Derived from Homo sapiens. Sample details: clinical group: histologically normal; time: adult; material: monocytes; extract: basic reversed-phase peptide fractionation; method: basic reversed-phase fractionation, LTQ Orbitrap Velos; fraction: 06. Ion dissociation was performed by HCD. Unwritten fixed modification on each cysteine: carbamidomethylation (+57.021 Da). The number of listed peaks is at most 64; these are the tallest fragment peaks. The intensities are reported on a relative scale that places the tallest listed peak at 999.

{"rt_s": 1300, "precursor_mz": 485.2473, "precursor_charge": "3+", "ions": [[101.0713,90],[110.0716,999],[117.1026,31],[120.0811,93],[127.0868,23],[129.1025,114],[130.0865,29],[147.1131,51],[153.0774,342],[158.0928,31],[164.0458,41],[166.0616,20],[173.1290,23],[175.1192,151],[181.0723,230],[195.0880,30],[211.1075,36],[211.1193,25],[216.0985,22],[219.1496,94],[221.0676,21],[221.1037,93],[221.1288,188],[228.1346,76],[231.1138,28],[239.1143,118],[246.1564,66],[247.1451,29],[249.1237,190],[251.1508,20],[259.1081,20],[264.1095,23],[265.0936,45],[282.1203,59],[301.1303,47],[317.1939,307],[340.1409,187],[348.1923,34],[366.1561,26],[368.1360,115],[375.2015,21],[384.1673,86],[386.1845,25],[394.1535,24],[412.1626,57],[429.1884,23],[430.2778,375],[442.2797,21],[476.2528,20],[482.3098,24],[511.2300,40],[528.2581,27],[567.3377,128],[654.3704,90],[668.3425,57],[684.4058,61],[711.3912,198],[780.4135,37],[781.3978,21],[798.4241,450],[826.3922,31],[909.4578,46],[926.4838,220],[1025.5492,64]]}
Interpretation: (+43.01)-HTFVQSGSHLAAR
Reliability: firm, 99%
Modifications: carbamylation on the N-terminus
Calculated monoisotopic mass: 1452.7222 Da
Mass error: -1.5 ppm
Cleavages seen: 12 of 12
Residues whose order the peaks leave open: none
Fragment assignments: 110.0716 = imm(H) | 798.4241 = y8 | 430.2778 = y4 | 153.0774 = a1 | 317.1939 = y3 | 181.0723 = b1 | 926.4838 = y9 | 711.3912 = y7 | 249.1237 = TF internal | 221.1288 = TF-CO internal | 175.1192 = y1 | 567.3377 = y5 | 219.1496 = FV-CO internal | 120.0811 = imm(F) | 101.0713 = imm(Q) | 654.3704 = y6 | 228.1346 = VQ internal | 246.1564 = y2 | 1025.5492 = y10 | 282.1203 = b2 | 909.4578 = y9-NH3 | 780.4135 = y8-H2O | 348.1923 = TFV internal | 158.0928 = y1-NH3 | 247.1451 = FV internal | 231.1138 = TF-H2O internal | 528.2581 = b4 | 264.1095 = b2-H2O | 429.1884 = b3 | 216.0985 = QS internal | 781.3978 = y8-NH3 | 375.2015 = FVQ internal | 476.2528 = TFVQ internal | 251.1508 = HL internal